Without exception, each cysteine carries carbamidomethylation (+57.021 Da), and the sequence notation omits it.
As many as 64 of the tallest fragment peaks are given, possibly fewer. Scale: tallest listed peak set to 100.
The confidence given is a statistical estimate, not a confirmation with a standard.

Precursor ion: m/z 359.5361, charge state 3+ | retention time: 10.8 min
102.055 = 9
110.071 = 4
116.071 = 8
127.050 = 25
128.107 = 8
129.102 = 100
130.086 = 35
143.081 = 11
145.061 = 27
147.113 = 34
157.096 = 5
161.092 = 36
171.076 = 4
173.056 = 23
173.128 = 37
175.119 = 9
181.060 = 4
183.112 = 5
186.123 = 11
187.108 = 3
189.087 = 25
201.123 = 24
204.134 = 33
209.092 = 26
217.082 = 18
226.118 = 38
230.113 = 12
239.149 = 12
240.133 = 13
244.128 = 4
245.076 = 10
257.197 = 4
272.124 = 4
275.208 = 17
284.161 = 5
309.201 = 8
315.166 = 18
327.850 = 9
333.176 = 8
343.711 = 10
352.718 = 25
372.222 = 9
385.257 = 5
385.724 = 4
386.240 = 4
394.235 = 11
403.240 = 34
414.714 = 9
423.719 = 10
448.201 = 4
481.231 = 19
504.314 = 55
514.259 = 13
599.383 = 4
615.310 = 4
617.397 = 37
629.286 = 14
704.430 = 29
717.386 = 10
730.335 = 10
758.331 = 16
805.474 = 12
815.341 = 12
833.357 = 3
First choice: N(+0.98)GVTSLTQKK
Probability correct: 99%
Alternative assignments: none
Modifications: deamidation on N1
Elemental formula: C45H81N13O17
Backbone bonds with an ion: 7 of 9
Protein: Outer dense fiber protein 2 (ODF2, Q5BJF6)
Position in protein: 18-27
Protein's organism: Homo sapiens
Neutral mass: 1075.586 Da
Interpreted peaks: 129.102 y1-H2O, 504.314 y4, 617.397 y5, 130.086 y1-NH3, 147.113 y1, 403.240 y7²⁺, 704.430 y6, 145.061 a2, 352.718 y6²⁺, 173.056 b2, 275.208 y2, 805.474 y7, 394.235 y7-H2O²⁺, 343.711 y6-H2O²⁺, 309.201 y5²⁺, 385.257 y3-H2O, 244.128 a3, 386.240 y3-NH3, 257.197 y2-H2O, 272.124 b3, 599.383 y5-H2O

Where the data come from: Sample origin: Homo sapiens. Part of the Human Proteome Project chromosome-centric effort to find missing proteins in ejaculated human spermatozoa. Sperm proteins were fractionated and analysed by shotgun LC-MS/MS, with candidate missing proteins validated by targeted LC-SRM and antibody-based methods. Experimental condition: material: ejaculated spermatozoa. The peptides result from digestion with trypsin. Fragmentation | HCD.